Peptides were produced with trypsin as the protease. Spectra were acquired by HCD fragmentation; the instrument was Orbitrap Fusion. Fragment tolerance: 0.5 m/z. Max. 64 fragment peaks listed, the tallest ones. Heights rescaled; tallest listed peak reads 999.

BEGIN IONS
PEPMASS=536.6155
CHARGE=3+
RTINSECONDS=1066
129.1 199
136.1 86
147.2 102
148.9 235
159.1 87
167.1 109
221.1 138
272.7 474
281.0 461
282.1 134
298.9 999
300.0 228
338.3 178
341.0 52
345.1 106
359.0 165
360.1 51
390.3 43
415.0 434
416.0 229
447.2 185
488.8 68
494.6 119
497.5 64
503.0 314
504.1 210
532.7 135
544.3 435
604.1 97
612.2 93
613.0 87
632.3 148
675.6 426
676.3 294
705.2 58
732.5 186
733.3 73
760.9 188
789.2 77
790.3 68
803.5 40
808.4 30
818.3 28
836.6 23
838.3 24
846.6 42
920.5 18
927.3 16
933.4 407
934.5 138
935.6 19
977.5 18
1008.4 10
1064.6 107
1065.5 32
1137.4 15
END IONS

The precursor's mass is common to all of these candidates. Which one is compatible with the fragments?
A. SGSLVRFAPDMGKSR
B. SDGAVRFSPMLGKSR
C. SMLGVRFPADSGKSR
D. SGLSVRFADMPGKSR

Candidate D: SGLSVRFADMPGKSR. b and y ions matched to peaks: 9 for A, 5 for B, 3 for C and 16 for D.

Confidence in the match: very high
Annotation:
y5++: 272.7
y5: 544.3
b9: 933.4
y12++: 676.3
y14++: 760.9
y13++: 732.5
y4: 447.2
y6++: 338.3
y11++: 632.3
b9 13C: 934.5
b10++: 532.7
b10: 1064.6
b4: 345.1
y13+++: 488.8
y3: 390.3
b10 13C: 1065.5
b8: 818.3
y9: 1008.4